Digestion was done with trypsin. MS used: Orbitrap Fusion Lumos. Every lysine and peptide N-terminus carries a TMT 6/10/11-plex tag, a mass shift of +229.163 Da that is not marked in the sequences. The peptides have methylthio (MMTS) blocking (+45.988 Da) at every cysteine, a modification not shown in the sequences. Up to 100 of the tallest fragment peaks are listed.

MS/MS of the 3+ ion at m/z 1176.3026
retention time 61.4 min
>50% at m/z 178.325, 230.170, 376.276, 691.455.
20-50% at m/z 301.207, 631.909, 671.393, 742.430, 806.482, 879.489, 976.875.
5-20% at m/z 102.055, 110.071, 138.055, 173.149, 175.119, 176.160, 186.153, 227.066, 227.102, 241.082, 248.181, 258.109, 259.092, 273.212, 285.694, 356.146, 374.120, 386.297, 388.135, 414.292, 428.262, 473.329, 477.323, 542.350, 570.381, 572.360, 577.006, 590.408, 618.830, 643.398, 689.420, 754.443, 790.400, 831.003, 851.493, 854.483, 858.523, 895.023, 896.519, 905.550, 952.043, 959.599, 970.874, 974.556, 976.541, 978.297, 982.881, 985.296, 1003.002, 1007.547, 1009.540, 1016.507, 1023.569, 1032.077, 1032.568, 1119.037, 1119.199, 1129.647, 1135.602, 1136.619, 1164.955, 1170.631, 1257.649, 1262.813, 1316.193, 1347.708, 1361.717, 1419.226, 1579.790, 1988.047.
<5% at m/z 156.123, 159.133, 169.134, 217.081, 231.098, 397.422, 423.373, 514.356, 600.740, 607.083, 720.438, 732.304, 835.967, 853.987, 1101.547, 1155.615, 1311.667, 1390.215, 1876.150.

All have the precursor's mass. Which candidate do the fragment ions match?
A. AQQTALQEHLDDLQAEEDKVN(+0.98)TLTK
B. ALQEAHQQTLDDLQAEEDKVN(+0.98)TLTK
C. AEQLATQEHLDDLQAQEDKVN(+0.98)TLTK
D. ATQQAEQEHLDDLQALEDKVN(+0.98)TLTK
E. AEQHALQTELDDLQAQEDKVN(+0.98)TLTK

Answer: B

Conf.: near certain, 99%
Marked peaks:
- y1, 376.28
- y2, 477.32
- y3, 590.41
- y4, 691.46
- y5, 806.48
- y6, 905.55
- y7, 1262.81
- y7(2+), 631.91
- y8(2+), 689.42
- y11(2+), 853.99
- y13(2+), 974.56
- y14(2+), 1032.08
- b1, 301.21
- b2, 414.29
- b3, 542.35
- b4, 671.39
- b5, 742.43
- b6, 879.49
- b7, 1007.55
- b8, 1135.60
- b9(2+), 618.83
- b12, 1579.79
- b12(2+), 790.40
- b19(2+), 1311.67
- y19-NH3(2+), 1316.19
- a1, 273.21
- a2, 386.30
- a3, 514.36
- a4, 643.40
- a6, 851.49
- parent-NH3(3+), 1170.63
- internal N(+0.98)T, 217.08
- internal EE-CO, 231.10
- internal EE-H2O, 241.08
- internal QE, 258.11
- internal EE, 259.09
- internal EED, 374.12
- internal DKV, 572.36
- imm E, 102.06
- imm H, 110.07
- whole tag, 230.17
- y11(2+) isotope, 854.48